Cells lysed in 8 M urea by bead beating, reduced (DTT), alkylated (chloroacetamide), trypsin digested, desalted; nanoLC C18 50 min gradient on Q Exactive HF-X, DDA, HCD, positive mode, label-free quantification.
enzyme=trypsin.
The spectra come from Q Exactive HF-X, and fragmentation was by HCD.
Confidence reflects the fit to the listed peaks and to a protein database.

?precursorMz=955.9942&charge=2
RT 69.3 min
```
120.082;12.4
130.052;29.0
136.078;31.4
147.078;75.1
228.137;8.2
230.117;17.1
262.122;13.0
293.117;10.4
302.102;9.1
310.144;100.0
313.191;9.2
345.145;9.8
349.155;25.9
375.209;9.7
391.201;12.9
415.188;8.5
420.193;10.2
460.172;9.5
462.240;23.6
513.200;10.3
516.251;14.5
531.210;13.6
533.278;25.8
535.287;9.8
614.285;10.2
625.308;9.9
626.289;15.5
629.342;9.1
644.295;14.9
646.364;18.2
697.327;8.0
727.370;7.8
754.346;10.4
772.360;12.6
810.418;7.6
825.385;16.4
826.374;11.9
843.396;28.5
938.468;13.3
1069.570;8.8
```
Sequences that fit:
1. TQDDALQAILASFNLYQ, 99%
Chemical formula: C85H131N21O29
Matched intensity: 83%
Bond coverage: 10 of 16
From protein: DUF2969 family protein (C122C_1537, A0A9Q3XSH0)
Taxon: Leuconostoc gasicomitatum
Observed mass: 1909.974 Da
Residues whose order the peaks leave open: T1-Q2, A11-L15
Fragment matches: 120.08 -> imm(F) | 130.05 -> y1-NH3 | 136.08 -> imm(Y) | 147.08 -> y1 | 228.14 -> int. NL | 230.12 -> b2 | 262.12 -> int. FN | 293.12 -> y2-NH3 | 302.10 -> int. DDA | 310.14 -> y2 | 313.19 -> int. ALQ | 345.15 -> b3 | 349.16 -> int. SFN | 375.21 -> int. FNL | 391.20 -> int. NLY | 415.19 -> int. DDAL | 420.19 -> int. ASFN | 460.17 -> b4 | 462.24 -> int. SFNL | 513.20 -> b5-H2O | 531.21 -> b5 | 626.29 -> b6-H2O | 644.30 -> b6 | 754.35 -> b7-H2O | 772.36 -> b7 | 825.39 -> b8-H2O | 826.37 -> b8-NH3 | 843.40 -> b8 | 938.47 -> b9-H2O | 1069.57 -> b10